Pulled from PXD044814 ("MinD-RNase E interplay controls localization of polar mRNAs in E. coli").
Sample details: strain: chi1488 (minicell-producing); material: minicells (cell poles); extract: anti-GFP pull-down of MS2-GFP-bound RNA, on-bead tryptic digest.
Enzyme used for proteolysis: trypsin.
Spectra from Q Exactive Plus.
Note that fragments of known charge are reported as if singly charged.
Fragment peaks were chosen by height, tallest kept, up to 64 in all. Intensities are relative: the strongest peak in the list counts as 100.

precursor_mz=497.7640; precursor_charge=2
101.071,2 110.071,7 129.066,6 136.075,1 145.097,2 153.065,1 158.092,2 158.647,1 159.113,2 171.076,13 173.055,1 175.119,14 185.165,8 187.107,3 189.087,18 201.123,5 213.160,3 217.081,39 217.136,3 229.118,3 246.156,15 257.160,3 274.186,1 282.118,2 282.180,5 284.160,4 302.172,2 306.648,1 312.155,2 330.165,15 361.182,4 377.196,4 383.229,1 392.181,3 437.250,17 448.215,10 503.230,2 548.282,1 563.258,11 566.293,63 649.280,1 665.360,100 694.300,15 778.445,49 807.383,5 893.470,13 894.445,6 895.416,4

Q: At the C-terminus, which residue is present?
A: Arginine, R.

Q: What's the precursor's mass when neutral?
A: Taking the proton mass 1.00728 off the m/z and then multiplying by 2 gives 993.513 Da.

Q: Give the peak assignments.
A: 136.075 imm(Y), 158.092 y1-NH3, 175.119 y1, 185.165 int(IV-CO), 189.087 a2, 201.123 int(DI-CO), 213.160 int(IV), 217.081 b2, 229.118 int(DI), 257.160 y2-NH3, 274.186 y2, 302.172 a3, 312.155 b3-H2O, 330.165 b3, 392.181 int(VEY), 437.250 y3, 548.282 y4-H2O, 566.293 y4, 665.360 y5, 778.445 y6, 893.470 y7

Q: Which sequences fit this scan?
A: TDIVEYVR (confidence 0.99)

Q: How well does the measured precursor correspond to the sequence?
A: The theoretical value, m/z 497.7638, yields a relative error of +0.3 ppm.

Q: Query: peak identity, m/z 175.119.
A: Assignment for m/z 175.119: y1, i.e. the last residue (R), charge 1+.

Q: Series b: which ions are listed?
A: b2 and b3.